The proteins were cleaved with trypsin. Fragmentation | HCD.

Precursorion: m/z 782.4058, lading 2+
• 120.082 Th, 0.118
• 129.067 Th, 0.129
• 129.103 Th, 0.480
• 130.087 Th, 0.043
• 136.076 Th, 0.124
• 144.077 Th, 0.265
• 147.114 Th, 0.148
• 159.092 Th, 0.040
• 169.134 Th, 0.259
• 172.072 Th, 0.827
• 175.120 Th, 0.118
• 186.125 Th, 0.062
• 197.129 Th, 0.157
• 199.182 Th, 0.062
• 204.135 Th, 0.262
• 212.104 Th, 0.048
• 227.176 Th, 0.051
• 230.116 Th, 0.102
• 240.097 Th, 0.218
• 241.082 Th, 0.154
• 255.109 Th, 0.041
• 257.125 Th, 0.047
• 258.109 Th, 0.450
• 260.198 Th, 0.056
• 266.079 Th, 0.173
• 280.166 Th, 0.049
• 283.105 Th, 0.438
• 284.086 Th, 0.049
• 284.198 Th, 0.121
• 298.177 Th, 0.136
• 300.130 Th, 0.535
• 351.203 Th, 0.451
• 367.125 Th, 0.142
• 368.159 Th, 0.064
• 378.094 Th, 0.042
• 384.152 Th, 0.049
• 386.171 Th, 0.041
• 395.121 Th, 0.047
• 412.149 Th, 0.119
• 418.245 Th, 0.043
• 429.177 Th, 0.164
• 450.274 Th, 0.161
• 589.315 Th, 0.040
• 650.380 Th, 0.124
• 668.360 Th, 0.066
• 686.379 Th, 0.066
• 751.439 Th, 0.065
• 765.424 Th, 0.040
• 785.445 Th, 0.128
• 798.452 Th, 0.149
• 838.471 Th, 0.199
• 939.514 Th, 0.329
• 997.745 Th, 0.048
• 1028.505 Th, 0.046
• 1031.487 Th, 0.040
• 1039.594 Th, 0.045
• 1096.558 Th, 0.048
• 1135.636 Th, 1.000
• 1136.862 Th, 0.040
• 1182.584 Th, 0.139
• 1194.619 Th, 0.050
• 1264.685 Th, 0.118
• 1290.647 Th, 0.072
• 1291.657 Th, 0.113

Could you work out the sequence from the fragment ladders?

The precursor, m/z 782.4058 with charge state 2+, has neutral mass 1562.797 Da.

For the y series, read from the C-terminus and start from water plus a proton (19.018):
y1 147.114: +128.096 = K
y2 204.135: +57.021 = G
y3 351.203: +147.068 = F
y4 450.274: +99.071 = V
y6 650.380: +200.106 = a gap (could be L/I + S, or T + V, in either order)
y7 751.439: +101.059 = T
y8 838.471: +87.032 = S
y9 939.514: +101.043 = T
y11 1135.636: +196.122 = a gap (could be P + V, in either order)
y12 1264.685: +129.049 = E
MH+ - last y ion: 299.12 = a gap of unknown composition

Here is the b series, read from the N-terminus and starting from a proton (1.007):
b? 172.072: +171.065 = a gap (could be G + N, in either order)
b? 300.130: +128.058 = Q
b? 429.177: +129.047 = E

Putting the steps together: <171.065>QE<196.122>TST<200.106>VFGK. This is not a full sequence.

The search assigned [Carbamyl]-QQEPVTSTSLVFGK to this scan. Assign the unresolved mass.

Gap 171.065 -> [Carbamyl]-Q (171.064)
Gap 196.122 -> PV (196.121)
Gap 200.106 -> SL (200.116)
Total: 1562.794 Da calculated, 1562.797 Da from the precursor.

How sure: 99%
Marked peaks: 120.082 (F immonium), 129.103 (y1-H2O), 130.087 (y1-NH3), 144.077 (a1), 147.114 (y1), 169.134 (internal-PV-CO), 172.072 (b1), 186.125 (y2-H2O), 197.129 (internal-PV), 204.135 (y2), 230.116 (internal-QE-CO), 240.097 (internal-QE-H2O), 258.109 (internal-QE), 280.166 (internal-PVT-H2O), 283.105 (b2-NH3), 298.177 (internal-PVT), 300.130 (b2), 351.203 (y3), 412.149 (b3-NH3), 429.177 (b3), 450.274 (y4), 650.380 (y6), 751.439 (y7), 838.471 (y8), 939.514 (y9), 1135.636 (y11), 1264.685 (y12)